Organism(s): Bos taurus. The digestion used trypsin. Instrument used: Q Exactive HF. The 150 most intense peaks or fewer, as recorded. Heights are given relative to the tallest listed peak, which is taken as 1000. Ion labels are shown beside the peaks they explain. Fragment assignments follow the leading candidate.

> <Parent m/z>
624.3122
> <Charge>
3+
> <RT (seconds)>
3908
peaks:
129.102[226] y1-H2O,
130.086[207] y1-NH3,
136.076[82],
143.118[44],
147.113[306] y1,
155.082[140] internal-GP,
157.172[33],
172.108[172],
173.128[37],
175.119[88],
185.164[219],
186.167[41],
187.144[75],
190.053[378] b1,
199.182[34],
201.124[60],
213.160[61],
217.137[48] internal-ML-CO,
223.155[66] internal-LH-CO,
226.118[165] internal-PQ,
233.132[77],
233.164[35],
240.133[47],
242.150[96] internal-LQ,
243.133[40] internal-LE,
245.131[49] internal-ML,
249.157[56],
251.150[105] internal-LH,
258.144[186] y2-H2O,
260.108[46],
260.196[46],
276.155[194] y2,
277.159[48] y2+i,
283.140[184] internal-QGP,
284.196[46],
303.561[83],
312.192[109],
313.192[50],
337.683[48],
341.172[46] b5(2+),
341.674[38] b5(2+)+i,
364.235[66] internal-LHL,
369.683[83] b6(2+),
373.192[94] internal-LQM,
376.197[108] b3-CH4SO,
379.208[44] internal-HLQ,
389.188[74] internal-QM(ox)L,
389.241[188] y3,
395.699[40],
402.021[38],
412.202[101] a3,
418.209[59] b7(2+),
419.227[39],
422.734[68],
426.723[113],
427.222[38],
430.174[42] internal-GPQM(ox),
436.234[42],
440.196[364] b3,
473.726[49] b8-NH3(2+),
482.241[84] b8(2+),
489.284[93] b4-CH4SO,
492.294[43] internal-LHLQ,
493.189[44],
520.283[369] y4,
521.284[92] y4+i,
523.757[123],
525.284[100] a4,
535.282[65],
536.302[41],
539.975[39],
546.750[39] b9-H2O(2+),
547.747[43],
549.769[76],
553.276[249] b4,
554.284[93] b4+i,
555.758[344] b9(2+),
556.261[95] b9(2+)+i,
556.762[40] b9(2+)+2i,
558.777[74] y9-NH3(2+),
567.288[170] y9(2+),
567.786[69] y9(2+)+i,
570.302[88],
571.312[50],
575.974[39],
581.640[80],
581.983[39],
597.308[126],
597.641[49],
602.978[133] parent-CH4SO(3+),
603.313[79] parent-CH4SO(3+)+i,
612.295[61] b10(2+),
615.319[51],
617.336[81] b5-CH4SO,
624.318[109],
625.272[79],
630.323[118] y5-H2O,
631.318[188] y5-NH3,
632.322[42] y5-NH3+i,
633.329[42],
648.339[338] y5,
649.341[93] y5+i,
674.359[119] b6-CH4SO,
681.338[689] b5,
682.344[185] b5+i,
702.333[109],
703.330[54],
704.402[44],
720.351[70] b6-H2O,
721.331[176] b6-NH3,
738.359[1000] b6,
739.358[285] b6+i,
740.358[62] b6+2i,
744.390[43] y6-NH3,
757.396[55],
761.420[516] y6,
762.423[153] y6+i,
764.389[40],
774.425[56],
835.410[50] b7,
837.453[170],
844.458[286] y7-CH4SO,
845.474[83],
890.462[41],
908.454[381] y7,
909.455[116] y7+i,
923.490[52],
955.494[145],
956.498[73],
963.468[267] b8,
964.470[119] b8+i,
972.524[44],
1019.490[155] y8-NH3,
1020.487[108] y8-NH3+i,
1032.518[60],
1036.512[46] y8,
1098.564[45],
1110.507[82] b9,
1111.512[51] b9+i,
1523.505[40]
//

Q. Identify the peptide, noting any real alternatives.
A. (ac)-M(ox)LHLQGPQM(ox)LQMLEK - 99%

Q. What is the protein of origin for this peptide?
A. Glycine N-acyltransferase-like protein (LOC518623, F1MXS3), residues 1 to 15 (shared; other genes: 1).